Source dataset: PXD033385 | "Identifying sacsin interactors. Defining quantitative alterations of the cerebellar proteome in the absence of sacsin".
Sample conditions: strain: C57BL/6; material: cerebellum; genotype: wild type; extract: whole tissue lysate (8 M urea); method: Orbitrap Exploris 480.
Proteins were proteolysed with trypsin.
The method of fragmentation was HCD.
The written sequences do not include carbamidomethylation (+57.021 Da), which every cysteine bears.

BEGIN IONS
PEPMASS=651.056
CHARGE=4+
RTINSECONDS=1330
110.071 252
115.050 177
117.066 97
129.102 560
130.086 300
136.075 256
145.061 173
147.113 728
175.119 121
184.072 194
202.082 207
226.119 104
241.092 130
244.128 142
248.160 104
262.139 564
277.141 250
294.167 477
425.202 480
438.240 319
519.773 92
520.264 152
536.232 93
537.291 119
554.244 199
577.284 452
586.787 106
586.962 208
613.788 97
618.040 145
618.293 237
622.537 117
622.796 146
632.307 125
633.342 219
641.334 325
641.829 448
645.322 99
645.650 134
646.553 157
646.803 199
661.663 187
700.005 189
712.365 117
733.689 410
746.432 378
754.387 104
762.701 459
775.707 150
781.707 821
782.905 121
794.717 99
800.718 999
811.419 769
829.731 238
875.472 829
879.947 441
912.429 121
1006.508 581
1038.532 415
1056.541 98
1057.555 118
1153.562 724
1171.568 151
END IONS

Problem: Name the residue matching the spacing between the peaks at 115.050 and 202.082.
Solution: The peaks are 87.032 apart, matching serine (S) with residue mass 87.032.

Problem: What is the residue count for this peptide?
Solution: It contains 26 residues.

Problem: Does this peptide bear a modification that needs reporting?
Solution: Modifications to report: none.

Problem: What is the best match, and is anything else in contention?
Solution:
1. GGSGGSTDSHHGGASYIPERTSSLQR, probability 0.99

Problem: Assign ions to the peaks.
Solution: 110.071: imm. H; 115.050: b2; 136.075: imm. Y; 175.119: y1; 184.072: b3-H2O; 202.082: b3; 241.092: b4-H2O; 537.291: y9²⁺; 586.962: y16³⁺; 646.553: precursor-H2O⁴⁺; 646.803: precursor-NH3⁴⁺; 661.663: y18³⁺; 700.005: y19³⁺; 733.689: y20³⁺; 754.387: y13²⁺; 762.701: y21³⁺; 781.707: y22³⁺; 782.905: y14²⁺; 800.718: y23³⁺; 811.419: y15²⁺; 829.731: y24³⁺; 879.947: y16²⁺; 1056.541: y9-NH3
Likely co-fragmented peptide: HRPELIEYDK (2+, m/z 650.34): 147.113: y1; 262.139: y2; 294.167: b2; 425.202: y3; 520.264: b4; 554.244: y4; 633.342: b5; 746.432: b6; 875.472: b7; 1006.508: y8; 1038.532: b8; 1153.562: b9